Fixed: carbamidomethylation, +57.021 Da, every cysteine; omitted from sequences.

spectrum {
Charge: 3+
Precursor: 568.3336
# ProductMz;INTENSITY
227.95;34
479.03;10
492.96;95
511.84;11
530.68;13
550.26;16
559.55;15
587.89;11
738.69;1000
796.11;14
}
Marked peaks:
* 796.11 = y8
* 738.69 = y14++
* 492.96 = y14+++
* 227.95 = b2
First choice: INPDIQLLHALLGSAK
Posterior probability: 0.90
Other contenders: nothing close
Elemental formula: C77H131N21O22 | Theoretical neutral mass: 1701.9778 Da | Error: +0.7 ppm | Share of listed intensity explained: 94% | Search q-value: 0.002 | Protein: Os05g0403600 protein (Os05g0403600, A0A0P0WM19) | Protein positions: 347-362 | Protein's organism: Oryza sativa | Observed mass: 1701.979 Da | Stretches of unproven order: I1-N2, P3-L8, H9-K16

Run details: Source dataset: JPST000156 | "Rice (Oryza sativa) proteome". Sample source (organism): Oryza sativa. Conditions of this sample: material: undifferentiated cultured cells; extract: tryptic digest; fraction: IEF fraction 4. Protein digestion was performed with trypsin. Acquisition was done on LTQ Orbitrap. Fragments were measured at unit resolution, so match them within 0.5 m/z.